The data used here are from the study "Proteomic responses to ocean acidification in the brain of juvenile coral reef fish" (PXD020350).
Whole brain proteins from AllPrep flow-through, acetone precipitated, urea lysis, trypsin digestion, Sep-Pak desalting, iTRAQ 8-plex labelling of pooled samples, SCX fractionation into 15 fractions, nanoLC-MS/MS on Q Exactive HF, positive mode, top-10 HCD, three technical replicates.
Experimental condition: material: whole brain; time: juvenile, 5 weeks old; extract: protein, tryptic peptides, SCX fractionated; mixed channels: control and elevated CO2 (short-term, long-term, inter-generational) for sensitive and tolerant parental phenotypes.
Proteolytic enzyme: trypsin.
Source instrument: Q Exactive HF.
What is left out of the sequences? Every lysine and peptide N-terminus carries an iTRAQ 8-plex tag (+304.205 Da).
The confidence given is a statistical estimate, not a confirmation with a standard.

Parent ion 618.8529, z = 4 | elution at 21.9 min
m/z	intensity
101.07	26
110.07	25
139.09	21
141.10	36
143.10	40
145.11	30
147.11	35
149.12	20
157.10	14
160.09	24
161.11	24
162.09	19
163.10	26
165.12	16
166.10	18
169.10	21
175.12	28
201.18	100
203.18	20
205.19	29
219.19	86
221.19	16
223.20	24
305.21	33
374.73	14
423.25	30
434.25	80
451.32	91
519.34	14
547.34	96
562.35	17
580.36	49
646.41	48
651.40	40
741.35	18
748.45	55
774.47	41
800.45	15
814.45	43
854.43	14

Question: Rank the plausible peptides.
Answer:
#1 ELVQIAGRPTEEPPAEK | secure, 99%

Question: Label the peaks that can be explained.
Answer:
101.07,Q immonium
141.10,int(PA-CO)
169.10,int(PA)
305.21,tag ion
374.73,y4++
423.25,y5++
434.25,b1
451.32,y1
519.34,a2
547.34,b2
562.35,y2-H2O
580.36,y2
646.41,b3
651.40,y3
748.45,y4
774.47,b4
814.45,b12++

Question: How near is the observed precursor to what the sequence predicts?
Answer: Error in ppm: -0.8 (calculated m/z 618.8534).

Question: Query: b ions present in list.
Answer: b1, b2, b3, b4 and b12.